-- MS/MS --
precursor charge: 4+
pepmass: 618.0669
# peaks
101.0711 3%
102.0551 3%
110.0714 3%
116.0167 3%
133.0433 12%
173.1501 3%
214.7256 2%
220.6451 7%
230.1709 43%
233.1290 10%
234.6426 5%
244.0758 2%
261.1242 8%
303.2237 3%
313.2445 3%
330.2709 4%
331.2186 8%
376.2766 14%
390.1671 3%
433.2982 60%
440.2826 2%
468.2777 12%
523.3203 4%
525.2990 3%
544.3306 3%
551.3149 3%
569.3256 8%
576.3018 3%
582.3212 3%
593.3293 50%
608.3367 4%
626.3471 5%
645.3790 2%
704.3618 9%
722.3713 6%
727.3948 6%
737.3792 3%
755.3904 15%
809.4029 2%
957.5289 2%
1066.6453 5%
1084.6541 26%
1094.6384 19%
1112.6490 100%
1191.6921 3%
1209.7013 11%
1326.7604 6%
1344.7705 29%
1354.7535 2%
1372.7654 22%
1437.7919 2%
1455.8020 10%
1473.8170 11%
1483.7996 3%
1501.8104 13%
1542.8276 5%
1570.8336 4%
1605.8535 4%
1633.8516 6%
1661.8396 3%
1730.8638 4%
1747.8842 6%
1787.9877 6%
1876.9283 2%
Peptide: (+229.16)-THTGEK(+229.16)PYQC(+57.02)SEC(+57.02)GK(+229.16) (moderate, 75%); (+229.16)-THTGEK(+229.16)PYTC(+57.02)NEC(+57.02)GK(+229.16) (very weak, 10%); other (very weak, 15%)
The fragments do not clearly separate these candidates.
Fragment assignments, taking the likeliest candidate:
y1+: 376.2766
y2+: 433.2982
y3+: 593.3293
y4+: 722.3713
y5+: 809.4029
b1+: 331.2186
b2+: 468.2777
b2++: 234.6426
b3+: 569.3256
b4+: 626.3471
b5+: 755.3904
b6+: 1112.6490
b7+: 1209.7013
b8+: 1372.7654
b11+: 1747.8842
b12+: 1876.9283
y3-NH3+: 576.3018
y4-H2O+: 704.3618
b3-H2O+: 551.3149
b4-H2O+: 608.3367
b5-H2O+: 737.3792
b6-H2O+: 1094.6384
b7-H2O+: 1191.6921
b8-H2O+: 1354.7535
b9-NH3+: 1483.7996
b11-NH3+: 1730.8638
a1+: 303.2237
a2+: 440.2826
a5+: 727.3948
a6+: 1084.6541
a8+: 1344.7705
PY-CO internal: 233.1290
PY internal: 261.1242
GEK(+229.16) internal: 544.3306
TGEK(+229.16) internal: 645.3790
Q immonium: 101.0711
E immonium: 102.0551
H immonium: 110.0714
C(cam) immonium: 133.0433
intact tag: 230.1709

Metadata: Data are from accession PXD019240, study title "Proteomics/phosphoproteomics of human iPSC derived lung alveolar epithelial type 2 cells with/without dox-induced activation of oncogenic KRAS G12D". In terms of species, the sample is from Homo sapiens. Experimental condition: strain: iPSC line with NKX2-1 GFP and SFTPC tdTomato reporters; material: iPSC-derived alveolar epithelial type 2 cells; genotype: doxycycline-inducible KRAS G12D in AAVS1; extract: whole proteome; tmt mix: doxycycline vs vehicle. Digested with trypsin. The instrument used was Q Exactive HF-X. The software merged each recognised isotope cluster into one peak at charge 1.